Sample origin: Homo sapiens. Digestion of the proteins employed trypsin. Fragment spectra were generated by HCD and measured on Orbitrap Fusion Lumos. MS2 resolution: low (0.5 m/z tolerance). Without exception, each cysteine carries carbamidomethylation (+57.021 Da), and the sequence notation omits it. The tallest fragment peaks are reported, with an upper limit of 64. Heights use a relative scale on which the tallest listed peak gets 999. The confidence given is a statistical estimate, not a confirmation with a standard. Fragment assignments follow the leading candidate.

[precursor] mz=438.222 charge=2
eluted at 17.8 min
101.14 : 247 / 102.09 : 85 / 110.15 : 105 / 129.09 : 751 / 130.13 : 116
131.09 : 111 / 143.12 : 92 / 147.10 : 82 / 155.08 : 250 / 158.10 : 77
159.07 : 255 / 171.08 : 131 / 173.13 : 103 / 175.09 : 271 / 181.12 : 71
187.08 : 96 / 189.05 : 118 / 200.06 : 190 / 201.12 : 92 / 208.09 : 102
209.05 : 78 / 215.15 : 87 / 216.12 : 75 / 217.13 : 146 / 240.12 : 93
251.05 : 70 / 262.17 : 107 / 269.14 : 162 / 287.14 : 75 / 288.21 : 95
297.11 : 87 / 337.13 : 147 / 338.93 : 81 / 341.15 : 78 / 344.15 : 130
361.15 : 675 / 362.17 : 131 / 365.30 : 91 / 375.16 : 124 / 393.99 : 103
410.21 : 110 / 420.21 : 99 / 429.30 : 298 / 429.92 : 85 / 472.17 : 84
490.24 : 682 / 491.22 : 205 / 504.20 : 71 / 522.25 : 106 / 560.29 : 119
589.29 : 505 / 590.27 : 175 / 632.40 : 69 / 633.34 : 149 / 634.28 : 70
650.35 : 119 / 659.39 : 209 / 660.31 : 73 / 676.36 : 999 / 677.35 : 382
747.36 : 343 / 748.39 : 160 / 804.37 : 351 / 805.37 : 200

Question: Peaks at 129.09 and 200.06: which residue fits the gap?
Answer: The distance between the peaks is 70.97, which fits the residue mass of alanine (A), 71.04.

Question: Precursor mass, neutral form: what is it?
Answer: The calculation (m/z − 1.00728) × 2 returns 874.429 Da.

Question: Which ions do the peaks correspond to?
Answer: {"y1 +R": 175.09, "y2 +W": 361.15, "y3 +E": 490.24, "y4 +V": 589.29, "y5 +S": 676.36, "y6 +A": 747.36, "y7 +G": 804.37, "b2 +AG": 129.09, "b3 +A": 200.06, "b4 +S": 287.14, "y1-17": 158.10, "y2-17": 344.15, "y3-18": 472.17, "b4-18": 269.14, "a2": 101.14, "p-18(2+)": 429.30, "immonium W": 159.07, "y2 M+1": 362.17, "y3 M+1": 491.22, "y4 M+1": 590.27, "y5 M+1": 677.35, "y6 M+1": 748.39, "y7 M+1": 805.37}

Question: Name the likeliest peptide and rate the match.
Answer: AGASVEWR 99%

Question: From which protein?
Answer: Obscurin (OBSCN, Q5VST9), residues 4005 to 4012.

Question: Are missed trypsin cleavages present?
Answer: Zero.

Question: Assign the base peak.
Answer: The ion at m/z 676.36 is y5, corresponding to the last 5 residues (SVEWR), charge 1+.